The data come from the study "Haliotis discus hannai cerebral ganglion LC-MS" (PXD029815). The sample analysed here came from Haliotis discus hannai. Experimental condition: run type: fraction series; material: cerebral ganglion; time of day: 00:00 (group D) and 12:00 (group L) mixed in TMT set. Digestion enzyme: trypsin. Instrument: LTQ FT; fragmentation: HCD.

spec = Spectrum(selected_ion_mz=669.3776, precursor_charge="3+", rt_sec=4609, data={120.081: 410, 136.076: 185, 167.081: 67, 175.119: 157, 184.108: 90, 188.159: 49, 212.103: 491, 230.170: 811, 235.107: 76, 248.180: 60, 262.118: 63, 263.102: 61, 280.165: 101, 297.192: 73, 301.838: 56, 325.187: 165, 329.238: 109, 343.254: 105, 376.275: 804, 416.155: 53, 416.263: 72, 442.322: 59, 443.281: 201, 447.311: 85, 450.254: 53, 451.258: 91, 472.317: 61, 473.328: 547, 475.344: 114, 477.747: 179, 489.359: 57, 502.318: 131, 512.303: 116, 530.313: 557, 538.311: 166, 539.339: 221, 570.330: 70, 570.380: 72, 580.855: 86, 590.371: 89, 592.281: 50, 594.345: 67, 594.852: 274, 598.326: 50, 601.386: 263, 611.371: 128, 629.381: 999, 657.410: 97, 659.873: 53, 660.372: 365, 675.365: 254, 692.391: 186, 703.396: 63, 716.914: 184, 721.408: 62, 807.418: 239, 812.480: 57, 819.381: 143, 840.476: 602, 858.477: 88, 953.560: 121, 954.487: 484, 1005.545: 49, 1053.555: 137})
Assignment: (tmt)-VNSVPNIVFDH(ox)YK(tmt) 90%
Modified residues: a TMT 6/10/11-plex tag on the N-terminus, oxidation on H11 and a TMT 6/10/11-plex tag on K13
Mass error: +3.5 ppm
Intensity explained: 68%
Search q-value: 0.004
Protein match: Hemocyanin type 1 (A0A7R6RYX0)
Observed mass: 2005.111 Da
Annotated peaks:
m/z 376.275: y1
m/z 539.339: y2
m/z 692.391: y3
m/z 807.418: y4
m/z 954.487: y5
m/z 477.747: y5++
m/z 1053.555: y6
m/z 329.238: b1
m/z 443.281: b2
m/z 530.313: b3
m/z 629.381: b4
m/z 840.476: b6
m/z 953.560: b7
m/z 675.365: y3-NH3
m/z 512.303: b3-H2O
m/z 611.371: b4-H2O
m/z 502.318: a3
m/z 601.386: a4
m/z 812.480: a6
m/z 184.108: internal PN-CO
m/z 212.103: internal PN
m/z 235.107: internal FD-CO
m/z 263.102: internal FD
m/z 325.187: internal PNI
m/z 416.155: internal FDH(ox)
m/z 120.081: F immonium
m/z 136.076: Y immonium
m/z 230.170: cleaved tag